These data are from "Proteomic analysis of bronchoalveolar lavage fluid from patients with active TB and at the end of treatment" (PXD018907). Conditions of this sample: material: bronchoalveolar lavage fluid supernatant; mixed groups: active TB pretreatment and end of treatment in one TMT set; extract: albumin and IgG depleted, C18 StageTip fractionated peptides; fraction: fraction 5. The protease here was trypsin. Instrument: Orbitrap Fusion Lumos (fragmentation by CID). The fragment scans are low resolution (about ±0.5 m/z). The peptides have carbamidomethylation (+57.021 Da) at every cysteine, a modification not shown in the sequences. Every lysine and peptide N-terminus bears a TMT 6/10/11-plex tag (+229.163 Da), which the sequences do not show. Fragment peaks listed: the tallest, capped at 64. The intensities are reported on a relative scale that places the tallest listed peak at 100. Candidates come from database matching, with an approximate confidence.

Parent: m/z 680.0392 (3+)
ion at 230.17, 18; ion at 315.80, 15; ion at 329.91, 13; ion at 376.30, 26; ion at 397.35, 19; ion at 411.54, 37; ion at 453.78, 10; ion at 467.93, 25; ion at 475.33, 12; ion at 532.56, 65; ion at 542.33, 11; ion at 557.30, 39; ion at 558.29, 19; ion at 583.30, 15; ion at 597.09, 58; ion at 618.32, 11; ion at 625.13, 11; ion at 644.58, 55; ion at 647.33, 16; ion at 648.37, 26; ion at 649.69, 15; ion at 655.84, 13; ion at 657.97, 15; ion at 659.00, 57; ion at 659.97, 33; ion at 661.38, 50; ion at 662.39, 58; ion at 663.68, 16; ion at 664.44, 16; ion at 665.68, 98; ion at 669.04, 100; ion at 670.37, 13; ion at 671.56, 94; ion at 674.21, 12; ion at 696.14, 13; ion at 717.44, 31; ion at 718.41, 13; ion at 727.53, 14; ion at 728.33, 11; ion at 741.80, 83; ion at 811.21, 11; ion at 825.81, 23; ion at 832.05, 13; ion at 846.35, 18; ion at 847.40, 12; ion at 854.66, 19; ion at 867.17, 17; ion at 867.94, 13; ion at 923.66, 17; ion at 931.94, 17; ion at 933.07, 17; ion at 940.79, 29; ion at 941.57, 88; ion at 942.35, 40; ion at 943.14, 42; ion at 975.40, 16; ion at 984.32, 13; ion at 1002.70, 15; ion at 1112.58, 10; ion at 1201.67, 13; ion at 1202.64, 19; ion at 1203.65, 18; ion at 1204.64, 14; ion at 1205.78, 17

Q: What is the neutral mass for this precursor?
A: The neutral mass is 2037.096 Da, from (m/z − 1.00728) × 3.

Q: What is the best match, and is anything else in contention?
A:
1. KAYLEEECPATLR (99%)

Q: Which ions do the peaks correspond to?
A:
b2++: 329.91
b3++: 411.54
b4++: 467.93
b5++: 532.56
y5: 557.30
y5 iso1: 558.29
b6++: 597.09
b7++: 661.38
precursor-H2O+++: 674.21
y6: 717.44
y6 iso1: 718.41
b8++: 741.80
b10++: 825.81
y7: 846.35
y7 iso1: 847.40
b11-H2O++: 867.17
b12-H2O++: 923.66
y8: 975.40

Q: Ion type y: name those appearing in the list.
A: y5, y6, y7 and y8.

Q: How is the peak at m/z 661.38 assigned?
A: The peak at m/z 661.38 belongs to b7++, i.e. the first 7 residues (KAYLEEE), charge 2+.